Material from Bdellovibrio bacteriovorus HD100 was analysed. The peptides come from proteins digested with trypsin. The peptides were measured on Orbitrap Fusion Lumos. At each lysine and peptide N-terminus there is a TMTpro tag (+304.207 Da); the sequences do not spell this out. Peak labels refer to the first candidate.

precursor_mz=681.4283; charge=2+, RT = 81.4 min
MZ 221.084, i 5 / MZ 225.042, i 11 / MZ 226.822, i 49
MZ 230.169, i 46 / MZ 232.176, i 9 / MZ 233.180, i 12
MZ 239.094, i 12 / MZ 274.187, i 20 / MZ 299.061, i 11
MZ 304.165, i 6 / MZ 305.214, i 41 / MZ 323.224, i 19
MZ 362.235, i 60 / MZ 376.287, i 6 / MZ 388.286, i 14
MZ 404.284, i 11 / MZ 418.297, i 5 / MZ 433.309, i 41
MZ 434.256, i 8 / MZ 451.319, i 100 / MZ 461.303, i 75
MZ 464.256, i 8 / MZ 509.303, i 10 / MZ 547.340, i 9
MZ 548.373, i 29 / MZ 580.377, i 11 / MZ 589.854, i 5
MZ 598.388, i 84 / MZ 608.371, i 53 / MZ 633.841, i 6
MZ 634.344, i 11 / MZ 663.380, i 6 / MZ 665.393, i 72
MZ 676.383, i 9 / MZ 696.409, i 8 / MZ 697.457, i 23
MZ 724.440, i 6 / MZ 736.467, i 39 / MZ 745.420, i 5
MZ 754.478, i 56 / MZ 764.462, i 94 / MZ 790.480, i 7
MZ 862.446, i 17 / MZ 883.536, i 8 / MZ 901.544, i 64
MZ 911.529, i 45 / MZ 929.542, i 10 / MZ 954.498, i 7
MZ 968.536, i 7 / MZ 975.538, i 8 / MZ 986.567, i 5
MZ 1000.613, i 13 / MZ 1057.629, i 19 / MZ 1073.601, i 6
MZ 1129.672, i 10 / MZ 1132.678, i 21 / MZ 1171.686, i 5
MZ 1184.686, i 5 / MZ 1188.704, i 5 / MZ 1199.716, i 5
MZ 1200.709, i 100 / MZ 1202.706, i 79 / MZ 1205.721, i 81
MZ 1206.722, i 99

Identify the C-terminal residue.
The residue is lysine (K).

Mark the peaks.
[(451.319, "y1"), (764.462, "b5"), (598.388, "y2"), (461.303, "b2"), (665.393, "b4"), (901.544, "y5"), (362.235, "b1"), (754.478, "y4"), (608.371, "b3"), (911.529, "b6"), (305.214, "cleaved tag"), (433.309, "a2"), (736.467, "y4-H2O"), (697.457, "y3"), (1000.613, "y6"), (580.377, "a3"), (883.536, "a6"), (304.165, "int. VFG")]

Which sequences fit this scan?
GVFGVFK
Assignment confidence: 99%

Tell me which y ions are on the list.
y1, y2, y3, y4, y5 and y6.